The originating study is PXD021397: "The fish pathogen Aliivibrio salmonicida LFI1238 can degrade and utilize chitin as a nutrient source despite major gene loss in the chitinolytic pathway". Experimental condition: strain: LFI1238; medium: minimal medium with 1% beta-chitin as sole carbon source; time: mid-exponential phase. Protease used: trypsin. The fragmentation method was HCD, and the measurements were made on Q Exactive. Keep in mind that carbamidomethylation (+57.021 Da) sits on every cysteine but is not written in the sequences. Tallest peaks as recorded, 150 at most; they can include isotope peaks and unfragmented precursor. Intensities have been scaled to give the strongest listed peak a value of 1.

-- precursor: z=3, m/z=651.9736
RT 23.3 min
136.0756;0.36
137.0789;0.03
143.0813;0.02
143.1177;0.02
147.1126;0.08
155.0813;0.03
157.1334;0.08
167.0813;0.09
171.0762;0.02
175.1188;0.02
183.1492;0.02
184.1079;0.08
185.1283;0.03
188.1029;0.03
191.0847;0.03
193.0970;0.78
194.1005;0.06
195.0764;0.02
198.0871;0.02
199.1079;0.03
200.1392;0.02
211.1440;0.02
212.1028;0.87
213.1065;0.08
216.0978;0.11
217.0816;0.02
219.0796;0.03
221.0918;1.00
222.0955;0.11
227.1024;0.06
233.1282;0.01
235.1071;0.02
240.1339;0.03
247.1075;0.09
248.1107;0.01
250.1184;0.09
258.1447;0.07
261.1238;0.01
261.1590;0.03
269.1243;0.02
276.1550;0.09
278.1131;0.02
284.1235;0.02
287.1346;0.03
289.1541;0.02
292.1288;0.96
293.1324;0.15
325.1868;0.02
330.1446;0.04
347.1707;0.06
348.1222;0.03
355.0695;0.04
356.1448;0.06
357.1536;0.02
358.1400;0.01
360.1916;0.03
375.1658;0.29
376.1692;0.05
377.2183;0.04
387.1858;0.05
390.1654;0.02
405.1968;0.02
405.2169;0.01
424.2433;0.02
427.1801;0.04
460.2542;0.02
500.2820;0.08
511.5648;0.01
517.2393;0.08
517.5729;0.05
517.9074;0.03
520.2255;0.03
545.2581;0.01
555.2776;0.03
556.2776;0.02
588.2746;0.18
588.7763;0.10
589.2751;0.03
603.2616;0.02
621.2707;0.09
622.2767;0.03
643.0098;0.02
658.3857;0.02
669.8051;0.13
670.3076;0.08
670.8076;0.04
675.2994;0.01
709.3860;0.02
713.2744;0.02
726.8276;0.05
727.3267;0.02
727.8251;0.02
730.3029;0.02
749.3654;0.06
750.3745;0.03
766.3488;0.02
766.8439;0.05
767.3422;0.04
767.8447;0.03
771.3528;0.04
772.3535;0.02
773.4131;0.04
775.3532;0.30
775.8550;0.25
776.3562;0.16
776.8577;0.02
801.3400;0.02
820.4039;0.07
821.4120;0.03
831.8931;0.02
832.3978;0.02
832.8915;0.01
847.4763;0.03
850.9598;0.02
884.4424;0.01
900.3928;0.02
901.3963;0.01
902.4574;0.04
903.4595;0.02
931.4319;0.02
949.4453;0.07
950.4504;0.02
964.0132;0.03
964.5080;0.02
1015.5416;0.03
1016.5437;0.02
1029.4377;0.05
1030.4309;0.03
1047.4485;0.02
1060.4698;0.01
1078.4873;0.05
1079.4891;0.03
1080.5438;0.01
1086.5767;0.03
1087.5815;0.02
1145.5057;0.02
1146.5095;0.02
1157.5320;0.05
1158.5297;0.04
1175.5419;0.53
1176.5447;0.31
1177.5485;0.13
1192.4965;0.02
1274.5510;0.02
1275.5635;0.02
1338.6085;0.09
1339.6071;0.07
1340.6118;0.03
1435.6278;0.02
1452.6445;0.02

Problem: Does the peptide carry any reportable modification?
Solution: The answer is no.

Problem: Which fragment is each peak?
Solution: y1 +K at 147.1126, y2 +E at 276.1550, y3 +E at 405.1968, y4 +D at 520.2255, y5 +T at 621.2707, y6 +K at 749.3654, y7 +A at 820.4039, y8 +E at 949.4453, y9 +E at 1078.4873, y10 +P at 1175.5419, y10^2+ at 588.2746, y11 +Y at 1338.6085, y11^2+ at 669.8051, y12 +N at 1452.6445, y12^2+ at 726.8276, y14^2+ +LP at 831.8931, b2 +GY at 221.0918, b3 +A at 292.1288, b4 +L at 405.2169, y2-H2O at 258.1447, y3-H2O at 387.1858, y5-H2O at 603.2616, y8-H2O at 931.4319, y9-H2O at 1060.4698, y10-H2O at 1157.5320, y12-NH3 at 1435.6278, b14-H2O^2+ at 766.3488, b14-NH3^2+ at 766.8439, a2 at 193.0970, a4 at 377.2183, internal AL-CO at 157.1334, internal LP-CO at 183.1492, internal PN-CO at 184.1079, internal AL at 185.1283, internal PE-CO at 199.1079, internal AK at 200.1392, internal LP at 211.1440, internal PN at 212.1028, internal TD at 217.0816, internal PE at 227.1024, internal YP-CO at 233.1282, internal YA at 235.1071, internal NY-CO at 250.1184, internal YP at 261.1238, internal NY at 278.1131, internal LPN at 325.1868, internal PEE at 356.1448, internal PNY at 375.1658, internal YPE at 390.1654, internal PEEA at 427.1801, internal PEEAK at 555.2776, internal PNYPEE at 730.3029, immonium Y at 136.0756, immonium Y 13C at 137.0789, a2 13C at 194.1005, internal PN 13C at 213.1065, b2 13C at 222.0955, b3 13C at 293.1324, internal PNY 13C at 376.1692, internal PEEAK 13C at 556.2776, y10^2+ 13C at 588.7763, y10^2+ 13C2 at 589.2751, y5 13C at 622.2767, y11^2+ 13C at 670.3076, y11^2+ 13C2 at 670.8076, y12^2+ 13C at 727.3267, y12^2+ 13C2 at 727.8251, y6 13C at 750.3745, b14-NH3^2+ 13C at 767.3422, b14-NH3^2+ 13C2 at 767.8447, y7 13C at 821.4120, y14^2+ 13C at 832.3978, y8 13C at 950.4504, y9 13C at 1079.4891, y10-H2O 13C at 1158.5297, y10 13C at 1176.5447, y10 13C2 at 1177.5485, y11 13C at 1339.6071, y11 13C2 at 1340.6118

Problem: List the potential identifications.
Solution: GYALPNYPEEAKTDEEK
Chance of being right: 0.99

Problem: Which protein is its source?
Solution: Isocitrate dehydrogenase [NADP] (icd, B6EIM0), residues 106 to 122.

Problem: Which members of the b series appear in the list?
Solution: b2, b3 and b4.

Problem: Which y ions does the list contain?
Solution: y1, y2, y3, y4, y5, y6, y7, y8, y9, y10, y11, y12 and y14.

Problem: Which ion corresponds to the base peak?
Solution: m/z 221.0918 is due to b2, that is, the first 2 residues (GY), charge 1+.